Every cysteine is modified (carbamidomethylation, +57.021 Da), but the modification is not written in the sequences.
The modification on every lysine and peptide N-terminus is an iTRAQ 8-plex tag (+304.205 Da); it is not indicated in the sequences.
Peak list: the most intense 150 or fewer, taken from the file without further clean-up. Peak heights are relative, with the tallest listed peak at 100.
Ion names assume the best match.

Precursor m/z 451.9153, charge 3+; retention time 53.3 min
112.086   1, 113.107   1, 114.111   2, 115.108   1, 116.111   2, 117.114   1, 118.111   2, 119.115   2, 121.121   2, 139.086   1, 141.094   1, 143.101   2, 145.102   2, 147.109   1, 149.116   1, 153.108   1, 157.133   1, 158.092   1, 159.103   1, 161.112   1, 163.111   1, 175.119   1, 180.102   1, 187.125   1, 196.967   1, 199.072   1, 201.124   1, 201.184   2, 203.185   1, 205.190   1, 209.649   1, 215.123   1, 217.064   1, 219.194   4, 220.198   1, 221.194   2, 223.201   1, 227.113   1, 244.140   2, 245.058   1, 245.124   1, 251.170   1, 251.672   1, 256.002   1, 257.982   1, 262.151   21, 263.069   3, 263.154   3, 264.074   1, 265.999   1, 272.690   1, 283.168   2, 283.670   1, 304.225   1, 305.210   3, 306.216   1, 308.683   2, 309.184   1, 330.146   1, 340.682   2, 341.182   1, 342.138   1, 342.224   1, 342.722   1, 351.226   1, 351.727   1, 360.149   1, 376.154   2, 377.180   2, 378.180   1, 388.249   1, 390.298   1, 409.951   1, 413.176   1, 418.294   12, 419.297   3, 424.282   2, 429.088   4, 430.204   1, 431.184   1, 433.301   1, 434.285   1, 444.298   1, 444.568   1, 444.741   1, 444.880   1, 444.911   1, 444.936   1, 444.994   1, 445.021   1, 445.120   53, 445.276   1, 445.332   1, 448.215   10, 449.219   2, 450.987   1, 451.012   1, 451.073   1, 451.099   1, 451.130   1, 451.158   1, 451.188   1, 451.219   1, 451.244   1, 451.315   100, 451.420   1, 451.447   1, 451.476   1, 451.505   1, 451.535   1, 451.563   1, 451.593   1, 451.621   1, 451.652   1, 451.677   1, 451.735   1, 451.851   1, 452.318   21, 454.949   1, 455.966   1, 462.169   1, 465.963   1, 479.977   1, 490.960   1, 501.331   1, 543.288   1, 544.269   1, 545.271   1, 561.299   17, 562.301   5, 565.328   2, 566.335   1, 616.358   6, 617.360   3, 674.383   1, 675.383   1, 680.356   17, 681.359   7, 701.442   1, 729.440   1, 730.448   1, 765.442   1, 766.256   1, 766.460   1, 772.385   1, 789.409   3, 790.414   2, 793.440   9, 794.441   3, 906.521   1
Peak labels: 112.086 (R-NH3 immonium), 113.107 (reporter), 114.111 (reporter), 115.108 (reporter), 116.111 (reporter), 117.114 (reporter), 118.111 (reporter), 119.115 (reporter), 121.121 (reporter), 158.092 (y1-NH3), 175.119 (y1), 244.140 (y2-H2O), 245.124 (y2-NH3), 262.151 (y2), 263.069 (internal M[Oxidation]D), 263.154 (y2+i), 264.074 (internal M[Oxidation]D+i), 305.210 (tag ion), 306.216 (tag ion+i), 360.149 (y3-NH3), 376.154 (internal M[Oxidation]DL), 377.180 (y3), 378.180 (y3+i), 390.298 (a1), 418.294 (b1), 419.297 (b1+i), 430.204 (y4-H2O), 431.184 (y4-NH3), 448.215 (y4), 449.219 (y4+i), 501.331 (b2-CH4SO), 543.288 (y5-H2O), 544.269 (y5-NH3), 545.271 (y5-NH3+i), 561.299 (y5), 562.301 (y5+i), 565.328 (b2), 566.335 (b2+i), 616.358 (b3-CH4SO), 617.360 (b3-CH4SO+i), 674.383 (y6), 675.383 (y6+i), 680.356 (b3), 681.359 (b3+i), 729.440 (b4-CH4SO), 730.448 (b4-CH4SO+i), 765.442 (a4), 772.385 (y7-NH3), 789.409 (y7), 790.414 (y7+i), 793.440 (b4), 794.441 (b4+i), 906.521 (b5)
Best match: LM[Oxidation]DLLADSR
Assignment confidence: 99%
Modifications: oxidation on M2; Mass error: -2.6 ppm; Share of listed intensity explained: 40%; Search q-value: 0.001; Protein match: General vesicular transport factor p115 (Uso1, P41542); Residues: 171-179; Measured neutral mass: 1352.724 Da

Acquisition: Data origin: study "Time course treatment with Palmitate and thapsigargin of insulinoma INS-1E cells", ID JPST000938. Sample: Rattus rattus. Experimental condition: material: INS-1E insulinoma cells; strain: INS-1E. The proteins underwent trypsin digestion. Spectra from LTQ Orbitrap Velos, fragmentation method HCD.